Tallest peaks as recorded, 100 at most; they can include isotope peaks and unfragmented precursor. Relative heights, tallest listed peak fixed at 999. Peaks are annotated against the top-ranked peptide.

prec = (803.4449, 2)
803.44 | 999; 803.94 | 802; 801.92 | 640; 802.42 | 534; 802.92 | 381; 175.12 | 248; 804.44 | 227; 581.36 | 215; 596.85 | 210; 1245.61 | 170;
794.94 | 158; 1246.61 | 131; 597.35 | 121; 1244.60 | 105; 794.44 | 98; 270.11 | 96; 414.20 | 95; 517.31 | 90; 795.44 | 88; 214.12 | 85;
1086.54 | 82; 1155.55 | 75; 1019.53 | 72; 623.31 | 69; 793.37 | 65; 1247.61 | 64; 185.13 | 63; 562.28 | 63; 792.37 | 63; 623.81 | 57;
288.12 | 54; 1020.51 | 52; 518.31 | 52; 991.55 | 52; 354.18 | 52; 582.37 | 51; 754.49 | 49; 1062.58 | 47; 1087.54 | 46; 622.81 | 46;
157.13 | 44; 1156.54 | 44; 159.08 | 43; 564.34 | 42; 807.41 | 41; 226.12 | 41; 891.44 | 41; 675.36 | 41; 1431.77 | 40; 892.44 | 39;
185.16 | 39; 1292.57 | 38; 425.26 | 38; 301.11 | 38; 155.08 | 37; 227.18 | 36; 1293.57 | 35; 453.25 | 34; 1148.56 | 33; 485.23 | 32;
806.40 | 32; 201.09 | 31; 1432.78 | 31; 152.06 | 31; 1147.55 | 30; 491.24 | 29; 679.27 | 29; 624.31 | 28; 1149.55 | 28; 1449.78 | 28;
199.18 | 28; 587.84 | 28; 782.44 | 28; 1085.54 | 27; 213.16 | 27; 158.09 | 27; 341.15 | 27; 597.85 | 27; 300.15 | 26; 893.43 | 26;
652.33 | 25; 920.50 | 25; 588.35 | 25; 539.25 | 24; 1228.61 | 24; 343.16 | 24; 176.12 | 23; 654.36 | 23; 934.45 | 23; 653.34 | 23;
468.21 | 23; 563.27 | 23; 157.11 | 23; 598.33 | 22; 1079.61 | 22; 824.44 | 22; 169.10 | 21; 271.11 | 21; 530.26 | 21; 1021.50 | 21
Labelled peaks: y1 (175.12), y4 (581.36), y6 (824.44), y9 (1079.61), y10²⁺ (596.85), y11²⁺ (654.36), b2 (185.13), b4 (414.20), b6 (598.33), b8 (782.44), b13 (1431.77), y1-H2O (157.11), y1-NH3 (158.09), y4-NH3 (564.34), y6-NH3 (807.41), y7-NH3 (920.50), y8-NH3 (991.55), y9-NH3 (1062.58), y10-H2O²⁺ (587.84), b7-NH3 (652.33), a2 (157.13), prec-H2O²⁺ (794.44), prec-NH3²⁺ (794.94), prec²⁺ (803.44), internal DLA (300.15), internal AND (301.11), internal NDL (343.16), y1 M+1 (176.12), y4 M+1 (582.37), y10-H2O²⁺ M+1 (588.35), y10²⁺ M+1 (597.35), y10²⁺ M+2 (597.85), prec-NH3²⁺ M+1 (795.44), prec²⁺ M+1 (803.94), prec²⁺ M+2 (804.44), b13 M+1 (1432.78)
Best match: IANDLAALQDHIRR (99%)
Calculated mass: 1604.8747 Da; Precursor mass error: +0.3 ppm; Source protein: Threonine synthase (thrC, Q5LNY2); Protein positions: 446-459; Taxon: Ruegeria pomeroyi; Observed mass: 1604.875 Da
Probably mixed in: VNVDENQMIAGQMR, 2+, precursor 802.88. Ions: b2 (214.12), y4 (491.24), y5 (562.28), y6 (675.36), y7 (806.40), y8 (934.45), y11 (1292.57)

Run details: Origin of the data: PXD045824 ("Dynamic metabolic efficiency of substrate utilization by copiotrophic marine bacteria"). Species in the dataset: Alteromonas macleodii and Ruegeria pomeroyi DSS-3. Conditions of this sample: strain: DSS-3; material: cells; medium: glucose + acetate. Peptides were generated by digestion with trypsin. Spectrometer: Orbitrap Fusion.